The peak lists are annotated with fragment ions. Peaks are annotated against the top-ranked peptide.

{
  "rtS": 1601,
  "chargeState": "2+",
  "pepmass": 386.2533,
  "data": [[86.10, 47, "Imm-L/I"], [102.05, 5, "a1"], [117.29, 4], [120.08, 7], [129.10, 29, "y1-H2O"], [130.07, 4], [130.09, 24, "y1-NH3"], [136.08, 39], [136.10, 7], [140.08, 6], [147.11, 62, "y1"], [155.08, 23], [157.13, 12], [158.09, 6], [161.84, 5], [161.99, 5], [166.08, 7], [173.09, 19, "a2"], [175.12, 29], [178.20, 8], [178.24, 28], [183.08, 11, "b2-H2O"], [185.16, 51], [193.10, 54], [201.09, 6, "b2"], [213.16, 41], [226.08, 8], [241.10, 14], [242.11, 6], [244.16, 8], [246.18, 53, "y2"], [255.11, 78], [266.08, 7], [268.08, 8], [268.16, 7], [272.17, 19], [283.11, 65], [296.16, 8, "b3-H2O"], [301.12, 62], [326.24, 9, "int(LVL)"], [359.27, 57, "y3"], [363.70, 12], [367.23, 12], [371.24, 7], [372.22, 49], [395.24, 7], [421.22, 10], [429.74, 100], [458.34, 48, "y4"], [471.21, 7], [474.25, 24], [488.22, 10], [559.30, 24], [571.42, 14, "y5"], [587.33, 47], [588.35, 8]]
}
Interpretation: EALVLVK
Confidence in the match: 95%
Lower-ranked matches: none
Modified residues: none; Molecular formula: C36H66N8O10; Calculated monoisotopic mass: 770.4902 Da; Mass error: +2.4 ppm; Bonds covered: 5 of 6; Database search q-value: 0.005; Neutral mass: 770.492 Da; Order taken from the database: E1-A2

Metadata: The material is from Pyropia haitanensis. The sample: material: thalli; treatment: hydrated (control). The protease here was trypsin. Data were collected with HCD fragmentation on Orbitrap Fusion Lumos.